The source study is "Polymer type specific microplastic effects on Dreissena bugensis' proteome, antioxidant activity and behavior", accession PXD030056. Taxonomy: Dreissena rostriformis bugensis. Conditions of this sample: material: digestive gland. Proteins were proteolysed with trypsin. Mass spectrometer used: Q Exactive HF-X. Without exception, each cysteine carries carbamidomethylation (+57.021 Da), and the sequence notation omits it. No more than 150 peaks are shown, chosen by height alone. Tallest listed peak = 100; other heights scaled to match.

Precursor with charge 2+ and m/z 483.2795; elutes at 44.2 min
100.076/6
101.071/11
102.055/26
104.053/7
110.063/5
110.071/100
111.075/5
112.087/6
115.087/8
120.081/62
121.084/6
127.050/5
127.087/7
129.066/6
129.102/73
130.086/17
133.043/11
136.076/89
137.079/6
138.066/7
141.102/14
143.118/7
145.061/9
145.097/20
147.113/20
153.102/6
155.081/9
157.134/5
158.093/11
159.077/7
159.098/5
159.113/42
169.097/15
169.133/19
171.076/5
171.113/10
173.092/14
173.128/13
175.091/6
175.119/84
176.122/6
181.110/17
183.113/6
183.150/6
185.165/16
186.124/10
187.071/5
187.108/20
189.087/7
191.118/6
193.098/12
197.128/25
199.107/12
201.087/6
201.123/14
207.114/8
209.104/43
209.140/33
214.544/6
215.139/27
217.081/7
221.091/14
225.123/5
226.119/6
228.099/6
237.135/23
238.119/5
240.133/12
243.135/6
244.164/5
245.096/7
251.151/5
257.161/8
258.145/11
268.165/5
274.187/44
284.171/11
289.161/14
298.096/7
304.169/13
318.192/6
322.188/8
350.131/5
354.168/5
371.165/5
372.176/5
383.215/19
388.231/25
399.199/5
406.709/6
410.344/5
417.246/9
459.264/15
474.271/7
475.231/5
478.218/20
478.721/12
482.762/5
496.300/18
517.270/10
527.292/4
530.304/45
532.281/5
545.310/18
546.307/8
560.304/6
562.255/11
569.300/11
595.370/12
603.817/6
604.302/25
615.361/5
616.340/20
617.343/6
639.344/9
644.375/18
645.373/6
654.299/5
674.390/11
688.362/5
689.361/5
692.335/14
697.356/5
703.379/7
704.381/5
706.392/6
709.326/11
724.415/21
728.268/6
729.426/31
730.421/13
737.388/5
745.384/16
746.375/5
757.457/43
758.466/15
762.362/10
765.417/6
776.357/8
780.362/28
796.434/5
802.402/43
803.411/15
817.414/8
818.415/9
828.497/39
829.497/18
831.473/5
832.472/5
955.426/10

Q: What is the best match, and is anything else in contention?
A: HALVAGIER 99%

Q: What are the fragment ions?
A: Imm-E at 102.055; Imm-H at 110.071; Imm-H iso1 at 111.075; Imm-R-NH3 at 112.087; y_1-NH3 at 158.093; y_1 at 175.119; y_1 iso1 at 176.122; a_2 at 181.110; b_2 at 209.104; b_3 at 322.188; y_3 at 417.246; y_4 at 474.271; y_5-H2O at 527.292; y_5 at 545.310; y_6 at 644.375; y_6 iso1 at 645.373; y_7 at 757.457; y_7 iso1 at 758.466; y_8 at 828.497; y_8 iso1 at 829.497

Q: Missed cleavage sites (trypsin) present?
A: None present.

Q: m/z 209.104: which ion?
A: The peak at m/z 209.104 is b_2: the first 2 residues (HA), charge 1+.